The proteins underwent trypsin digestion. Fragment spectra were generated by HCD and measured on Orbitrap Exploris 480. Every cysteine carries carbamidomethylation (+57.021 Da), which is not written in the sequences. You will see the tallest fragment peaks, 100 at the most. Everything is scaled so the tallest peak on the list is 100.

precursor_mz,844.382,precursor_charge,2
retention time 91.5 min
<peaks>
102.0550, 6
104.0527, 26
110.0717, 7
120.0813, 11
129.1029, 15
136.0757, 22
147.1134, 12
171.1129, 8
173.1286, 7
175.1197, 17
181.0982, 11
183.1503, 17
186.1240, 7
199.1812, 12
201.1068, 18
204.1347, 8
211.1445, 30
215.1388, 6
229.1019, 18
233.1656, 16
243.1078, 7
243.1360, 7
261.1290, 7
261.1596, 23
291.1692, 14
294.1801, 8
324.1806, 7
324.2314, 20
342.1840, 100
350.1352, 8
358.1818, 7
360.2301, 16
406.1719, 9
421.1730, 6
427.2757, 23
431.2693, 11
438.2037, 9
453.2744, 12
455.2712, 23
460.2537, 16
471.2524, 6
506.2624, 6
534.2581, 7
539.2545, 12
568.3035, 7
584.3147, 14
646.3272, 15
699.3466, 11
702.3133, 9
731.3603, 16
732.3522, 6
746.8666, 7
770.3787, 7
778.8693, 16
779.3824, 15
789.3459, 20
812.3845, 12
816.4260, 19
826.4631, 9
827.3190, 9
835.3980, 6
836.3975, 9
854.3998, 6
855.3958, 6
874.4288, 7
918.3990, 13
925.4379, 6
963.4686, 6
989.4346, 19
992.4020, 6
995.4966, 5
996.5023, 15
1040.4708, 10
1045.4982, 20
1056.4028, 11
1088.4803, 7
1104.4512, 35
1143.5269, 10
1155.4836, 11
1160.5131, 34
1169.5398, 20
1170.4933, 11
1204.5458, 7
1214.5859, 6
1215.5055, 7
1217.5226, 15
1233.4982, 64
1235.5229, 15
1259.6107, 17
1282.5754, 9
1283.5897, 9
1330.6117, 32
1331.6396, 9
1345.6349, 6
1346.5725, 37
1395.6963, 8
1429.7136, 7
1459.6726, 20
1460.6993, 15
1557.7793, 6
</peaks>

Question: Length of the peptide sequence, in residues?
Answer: 15 residues in total.

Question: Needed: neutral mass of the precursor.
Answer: 1686.749 Da, obtained as 2 × (m/z − 1.00728).

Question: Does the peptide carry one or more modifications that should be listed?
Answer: Yes. Reportable: oxidation on M12.

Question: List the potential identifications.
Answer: MPLIEDAESYTM[Oxidation]SGK (almost certain)

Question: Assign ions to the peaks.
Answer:
ion	m/z
imm(E)	102.0550
imm(M)	104.0527
y(1)-H2O	129.1029
imm(Y)	136.0757
y(1)	147.1134
y(2)-H2O	186.1240
a(2)	201.1068
y(2)	204.1347
b(2)	229.1019
y(3)	291.1692
b(3)-H2O	324.1806
internal-PLI	324.2314
b(3)	342.1840
y(4)-NH3	421.1730
a(4)	427.2757
y(4)	438.2037
internal-PLIE	453.2744
b(4)	455.2712
y(5)	539.2545
internal-PLIED	568.3035
b(5)	584.3147
b(6)	699.3466
y(6)	702.3133
y(14)-CH4SO^2	746.8666
b(7)	770.3787
y(14)^2	778.8693
y(7)	789.3459
precursor-CH4SO^2	812.3845
y(8)	918.3990
y(9)	989.4346
y(10)	1104.4512
y(11)-H2O	1215.5055
y(11)	1233.4982
y(12)	1346.5725
y(13)	1459.6726

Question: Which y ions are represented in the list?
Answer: y1, y2, y3, y4, y5, y6, y7, y8, y9, y10, y11, y12, y13 and y14.

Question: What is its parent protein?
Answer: Ring hydroxylating dioxygenase subunit (RL0962, Q1MKP5, Rhizobium johnstonii), residues 268 to 282 (shared; other genes: 17).

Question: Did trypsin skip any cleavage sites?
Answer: None.

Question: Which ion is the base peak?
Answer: Assignment for m/z 342.1840: b(3), i.e. the first 3 residues (MPL), charge 1+.